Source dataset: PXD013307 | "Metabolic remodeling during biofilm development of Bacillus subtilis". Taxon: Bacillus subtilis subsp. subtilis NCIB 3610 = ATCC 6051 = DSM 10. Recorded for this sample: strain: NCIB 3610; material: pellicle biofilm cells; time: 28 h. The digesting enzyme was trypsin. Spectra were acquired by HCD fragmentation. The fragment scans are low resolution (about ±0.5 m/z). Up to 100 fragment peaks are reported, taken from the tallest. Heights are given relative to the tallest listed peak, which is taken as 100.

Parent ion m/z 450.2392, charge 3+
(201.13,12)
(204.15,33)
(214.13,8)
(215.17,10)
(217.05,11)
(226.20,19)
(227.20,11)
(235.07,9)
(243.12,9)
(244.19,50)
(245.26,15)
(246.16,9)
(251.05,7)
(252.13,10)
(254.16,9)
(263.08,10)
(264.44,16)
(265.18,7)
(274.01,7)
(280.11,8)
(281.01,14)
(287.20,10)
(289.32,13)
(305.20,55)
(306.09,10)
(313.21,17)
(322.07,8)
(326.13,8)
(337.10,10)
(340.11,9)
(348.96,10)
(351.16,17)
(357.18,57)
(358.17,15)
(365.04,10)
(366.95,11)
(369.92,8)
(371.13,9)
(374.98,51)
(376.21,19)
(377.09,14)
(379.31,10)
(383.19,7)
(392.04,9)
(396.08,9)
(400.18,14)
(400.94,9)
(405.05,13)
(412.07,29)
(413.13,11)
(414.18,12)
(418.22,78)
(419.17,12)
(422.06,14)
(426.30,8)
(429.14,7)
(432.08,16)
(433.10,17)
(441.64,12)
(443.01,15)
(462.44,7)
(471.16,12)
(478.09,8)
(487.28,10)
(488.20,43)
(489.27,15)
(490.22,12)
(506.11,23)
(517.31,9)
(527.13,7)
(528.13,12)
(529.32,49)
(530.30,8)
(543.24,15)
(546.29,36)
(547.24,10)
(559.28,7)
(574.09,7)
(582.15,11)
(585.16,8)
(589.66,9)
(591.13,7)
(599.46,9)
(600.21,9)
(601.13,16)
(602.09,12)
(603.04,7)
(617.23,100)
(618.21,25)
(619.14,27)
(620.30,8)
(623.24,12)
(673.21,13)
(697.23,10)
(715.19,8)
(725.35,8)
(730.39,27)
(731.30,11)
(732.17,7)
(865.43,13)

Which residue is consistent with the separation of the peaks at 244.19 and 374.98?
A residue mass of 131.04, that of methionine (M), matches the observed gap of 130.79.

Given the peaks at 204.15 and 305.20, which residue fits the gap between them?
The residue matching the gap of 101.05 is threonine (T), residue mass 101.05.

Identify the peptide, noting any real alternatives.
ENMMLLAQLTGK (prob. 0.99)

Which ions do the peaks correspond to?
204.15: y2, 244.19: b2, 305.20: y3, 374.98: b3, 418.22: y4, 419.17: y4 iso1, 488.20: y9++ or b4-H2O, 506.11: b4, 546.29: y5, 547.24: y5 iso1, 617.23: y6, 618.21: y6 iso1, 619.14: b5, 620.30: b5 iso1, 730.39: y7, 731.30: y7 iso1